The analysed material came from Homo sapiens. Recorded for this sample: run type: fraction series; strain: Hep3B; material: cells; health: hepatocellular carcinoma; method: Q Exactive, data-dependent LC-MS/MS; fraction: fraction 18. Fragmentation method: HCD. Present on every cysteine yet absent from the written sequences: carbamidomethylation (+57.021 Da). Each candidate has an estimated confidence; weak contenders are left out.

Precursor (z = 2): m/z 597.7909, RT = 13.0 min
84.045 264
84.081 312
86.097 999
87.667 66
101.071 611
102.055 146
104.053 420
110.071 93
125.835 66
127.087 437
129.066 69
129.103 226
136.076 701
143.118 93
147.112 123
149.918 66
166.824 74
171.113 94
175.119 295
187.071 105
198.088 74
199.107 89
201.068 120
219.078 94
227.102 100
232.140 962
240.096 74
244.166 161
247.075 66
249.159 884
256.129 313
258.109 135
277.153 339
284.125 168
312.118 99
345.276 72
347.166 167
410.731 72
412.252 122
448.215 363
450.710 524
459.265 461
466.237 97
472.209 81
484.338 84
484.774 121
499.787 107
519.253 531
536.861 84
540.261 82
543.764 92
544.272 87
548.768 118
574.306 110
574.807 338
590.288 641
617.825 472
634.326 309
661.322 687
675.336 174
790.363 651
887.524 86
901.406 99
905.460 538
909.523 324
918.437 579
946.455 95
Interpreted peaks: 175.119 (y1 +R), 232.140 (y2 +G), 347.166 (y3 +N(deam)), 448.215 (y4 +T), 519.253 (y5 +A), 590.288 (y6 +A), 661.322 (y7 +A), 790.363 (y8 +E), 918.437 (y9 +Q), 277.153 (b2 +LY), 901.406 (y9-NH3), 450.710 (y9-H2O++), 249.159 (a2), 240.096 (int(QE-H2O)), 258.109 (int(QE)), 84.045 (immonium E-H2O), 86.097 (immonium L/I), 101.071 (immonium Q), 102.055 (immonium E), 136.076 (immonium Y)
Proposed peptides:
1) LYQEAAATN(deam)GR: high
Molecular formula: C50H79N15O19
Error: -0.4 ppm
Matched intensity: 56%
Cleavages seen: 9 of 10
Protein: Nucleoporin NDC1 (NDC1, Q9BTX1)
Protein's organism: Homo sapiens
Observed mass: 1193.567 Da
Order not fixed by the main ion series: L1-Y2